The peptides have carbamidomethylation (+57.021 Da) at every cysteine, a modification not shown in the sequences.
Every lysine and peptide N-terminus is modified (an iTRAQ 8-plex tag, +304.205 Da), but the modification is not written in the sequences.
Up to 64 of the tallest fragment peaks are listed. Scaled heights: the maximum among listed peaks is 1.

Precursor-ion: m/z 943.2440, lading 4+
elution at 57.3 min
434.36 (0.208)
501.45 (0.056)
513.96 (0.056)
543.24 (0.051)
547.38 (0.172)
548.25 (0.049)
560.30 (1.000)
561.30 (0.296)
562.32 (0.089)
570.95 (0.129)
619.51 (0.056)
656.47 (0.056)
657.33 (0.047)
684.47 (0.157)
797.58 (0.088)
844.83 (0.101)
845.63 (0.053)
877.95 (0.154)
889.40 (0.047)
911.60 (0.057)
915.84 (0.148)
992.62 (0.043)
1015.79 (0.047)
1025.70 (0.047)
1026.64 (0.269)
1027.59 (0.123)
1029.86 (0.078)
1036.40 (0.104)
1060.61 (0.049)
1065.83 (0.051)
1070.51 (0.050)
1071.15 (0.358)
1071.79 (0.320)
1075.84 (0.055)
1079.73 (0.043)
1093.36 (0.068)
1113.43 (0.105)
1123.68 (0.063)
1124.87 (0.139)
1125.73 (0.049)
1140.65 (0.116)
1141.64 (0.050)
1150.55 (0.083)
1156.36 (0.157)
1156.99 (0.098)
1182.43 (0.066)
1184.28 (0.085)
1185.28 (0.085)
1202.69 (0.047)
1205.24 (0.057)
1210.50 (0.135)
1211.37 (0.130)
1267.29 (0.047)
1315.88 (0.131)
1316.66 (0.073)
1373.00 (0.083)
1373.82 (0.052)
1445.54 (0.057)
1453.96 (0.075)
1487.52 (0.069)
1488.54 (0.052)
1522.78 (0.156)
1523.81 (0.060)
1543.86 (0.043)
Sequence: ELHLNDNPLGDEGLKLLCEGLRDPQCR (prob. 99%)
Elemental formula: C146[13C]14H265N47[15N]2O51S2
Precursor mass error: -0.8 ppm
Share of listed intensity explained: 64%
Backbone bonds with an ion: 14 of 26
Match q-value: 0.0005
From protein: Ribonuclease inhibitor (Rnh1, P29315)
Residues: 112-138
Neutral mass: 3768.947 Da
Order not fixed by the main ion series: E12-L16, L17-E19, G20-D23, P24-R27
Ions assigned:
b1	434.36
y8^2+	501.45
b6^2+	513.96
y4-NH3	543.24
b2	547.38
b2 isotope	548.25
y4	560.30
y4 isotope	561.30
b7^2+	570.95
b8^2+	619.51
a3	656.47
b3	684.47
b4	797.58
b5	911.60
y21^3+	915.84
b6	1026.64
b6 isotope	1027.59
b23^3+	1071.15
b7-NH3	1123.68
y16^2+	1124.87
b7	1140.65
b7 isotope	1141.64
y17^2+	1182.43
b16^2+	1184.28
y18^2+	1210.50
y19^2+	1267.29
y20^2+	1315.88
y21^2+	1373.00
y23^2+	1487.52
b11	1522.78
b11 isotope	1523.81
y24^2+	1543.86

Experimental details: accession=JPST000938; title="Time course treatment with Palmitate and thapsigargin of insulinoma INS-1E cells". Sample species: Rattus rattus. Recorded for this sample: material: INS-1E insulinoma cells; strain: INS-1E. Digestion protease: trypsin. Fragmentation was carried out by CID, with LTQ Orbitrap Velos as the instrument. Fragment m/z values are accurate only to about 0.5.